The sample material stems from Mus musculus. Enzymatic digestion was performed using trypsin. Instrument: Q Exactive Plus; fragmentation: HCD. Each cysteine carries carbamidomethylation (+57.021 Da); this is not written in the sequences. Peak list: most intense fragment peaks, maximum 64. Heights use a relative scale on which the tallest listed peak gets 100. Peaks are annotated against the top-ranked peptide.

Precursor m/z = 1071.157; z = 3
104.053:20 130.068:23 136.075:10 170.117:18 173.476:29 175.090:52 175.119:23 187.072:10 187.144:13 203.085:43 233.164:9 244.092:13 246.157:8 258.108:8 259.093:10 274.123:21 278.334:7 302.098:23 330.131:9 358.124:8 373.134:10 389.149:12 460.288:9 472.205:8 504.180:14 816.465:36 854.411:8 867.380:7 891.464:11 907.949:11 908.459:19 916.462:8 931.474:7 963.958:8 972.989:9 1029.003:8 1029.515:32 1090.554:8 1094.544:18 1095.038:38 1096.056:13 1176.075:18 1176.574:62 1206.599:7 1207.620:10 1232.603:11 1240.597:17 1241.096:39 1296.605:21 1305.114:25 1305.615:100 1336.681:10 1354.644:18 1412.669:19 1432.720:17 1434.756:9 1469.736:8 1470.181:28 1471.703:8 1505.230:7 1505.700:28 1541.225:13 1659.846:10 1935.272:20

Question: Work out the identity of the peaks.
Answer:
ion	m/z
y1 +R	175.12
y2 +A	246.16
y3 +K[hydroxyisobutyryl]	460.29
y6 +LNE	816.47
y7 +D	931.47
y9 +FQ	1206.60
y11 +PE	1432.72
y14(2+) +RPE	907.95
y16(2+) +IE	1029.00
y17(2+) +M	1094.54
y18(2+) +Y	1176.08
y19(2+) +E	1240.60
y20(2+) +E	1305.11
y21(2+) +V	1354.64
b2 +MA	203.09
b3 +A	274.12
b4 +D	389.15
b5 +D	504.18
y15-NH3(2+)	963.96
y20-NH3(2+)	1296.61
a2	175.09
AAD internal	258.11
ADD internal	302.10
DDV internal	330.13
AADD internal	373.13
DLNE internal	472.21
imm(M)	104.05
imm(Y)	136.08
y17(2+) 13C	1095.04
y19(2+) 13C	1241.10

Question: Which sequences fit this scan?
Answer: MAADDVEEYMIERPEPEFQDLNEK[hydroxyisobutyryl]AR, fairly confident

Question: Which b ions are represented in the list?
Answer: b2, b3, b4 and b5.